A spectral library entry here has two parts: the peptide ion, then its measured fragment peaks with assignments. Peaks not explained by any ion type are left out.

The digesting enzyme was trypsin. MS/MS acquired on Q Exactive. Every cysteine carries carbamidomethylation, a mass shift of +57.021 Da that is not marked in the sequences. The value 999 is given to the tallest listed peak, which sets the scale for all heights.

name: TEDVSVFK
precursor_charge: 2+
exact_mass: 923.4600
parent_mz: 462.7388
peakList:
  102.055: 255  # imm(E)
  120.081: 466  # imm(F)
  129.103: 621  # y1-H2O+
  130.086: 341  # y1-NH3+
  147.113: 539  # y1+
  203.103: 999  # a2+
  213.087: 113  # b2-H2O+
  231.098: 204  # b2+
  276.171: 72  # y2-H2O+
  277.153: 36  # y2-NH3+
  284.124: 325  # int DVS-H2O
  294.181: 659  # y2+
  302.134: 210  # int DVS
  346.124: 76  # b3+
  393.250: 64  # y3+
  480.285: 215  # y4+
  579.346: 141  # y5+
  694.376: 372  # y6+
  823.411: 54  # y7+
Probability correct: 0.99